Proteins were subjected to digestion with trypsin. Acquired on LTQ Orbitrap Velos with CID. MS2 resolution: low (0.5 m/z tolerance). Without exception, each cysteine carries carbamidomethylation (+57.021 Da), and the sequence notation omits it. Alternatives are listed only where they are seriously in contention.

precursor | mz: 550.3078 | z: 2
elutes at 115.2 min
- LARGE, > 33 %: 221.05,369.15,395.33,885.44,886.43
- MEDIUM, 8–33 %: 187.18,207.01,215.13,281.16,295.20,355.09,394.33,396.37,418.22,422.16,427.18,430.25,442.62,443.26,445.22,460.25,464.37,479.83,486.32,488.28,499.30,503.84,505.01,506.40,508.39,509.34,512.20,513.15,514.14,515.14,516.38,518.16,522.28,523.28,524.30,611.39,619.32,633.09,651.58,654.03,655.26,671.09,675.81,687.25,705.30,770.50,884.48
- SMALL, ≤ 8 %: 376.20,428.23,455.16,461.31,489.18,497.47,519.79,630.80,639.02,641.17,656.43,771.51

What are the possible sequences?
TLDDLFPLR[+10.0083] [0.98]

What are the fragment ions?
395.33,y3
655.26,y5
770.50,y6
885.44,y7
443.26,y7(2+)
215.13,b2
445.22,b4
705.30,b6
281.16,y2-NH3
427.18,b4-H2O
687.25,b6-H2O
187.18,a2
396.37,y3 M+1
656.43,y5 M+1
771.51,y6 M+1
886.43,y7 M+1

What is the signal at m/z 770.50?
That's y6 at m/z 770.50, in other words the last 6 residues (DLFPLR), charge 1+.

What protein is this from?
5'-3' exoribonuclease 1 (XRN1, Q8IZH2), residues 848 to 856.

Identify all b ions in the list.
b2, b4 and b6.

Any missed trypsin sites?
It has none.